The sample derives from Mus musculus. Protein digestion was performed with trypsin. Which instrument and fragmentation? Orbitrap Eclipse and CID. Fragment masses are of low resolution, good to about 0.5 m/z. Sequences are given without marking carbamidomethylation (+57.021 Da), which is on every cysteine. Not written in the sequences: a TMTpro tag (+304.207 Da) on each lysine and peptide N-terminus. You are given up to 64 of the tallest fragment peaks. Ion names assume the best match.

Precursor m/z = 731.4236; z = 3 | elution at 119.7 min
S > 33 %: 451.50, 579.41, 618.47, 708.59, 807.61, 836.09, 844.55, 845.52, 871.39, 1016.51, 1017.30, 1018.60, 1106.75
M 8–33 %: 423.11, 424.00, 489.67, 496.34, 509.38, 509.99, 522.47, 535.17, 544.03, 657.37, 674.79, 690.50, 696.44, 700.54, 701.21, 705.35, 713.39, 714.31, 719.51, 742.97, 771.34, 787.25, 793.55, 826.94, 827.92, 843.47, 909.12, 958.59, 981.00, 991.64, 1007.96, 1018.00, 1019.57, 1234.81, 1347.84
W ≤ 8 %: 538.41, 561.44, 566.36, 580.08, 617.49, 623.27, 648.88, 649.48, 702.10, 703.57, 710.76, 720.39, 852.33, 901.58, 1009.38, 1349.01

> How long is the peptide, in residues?
Residue count: 15.

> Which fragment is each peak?
ion	m/z
y1	451.50
a3	566.36
b9^2+	580.08
y9^2+	674.79
b5-H2O	690.50
b5	708.59
y10^2+	742.97
b6	845.52
b14^2+	871.39
y14^2+	909.12
b7	958.59
y8	1234.81
y9	1347.84
y9 13C	1349.01

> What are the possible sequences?
AAFGGHLEAVEELLK
Conf.: high, 95%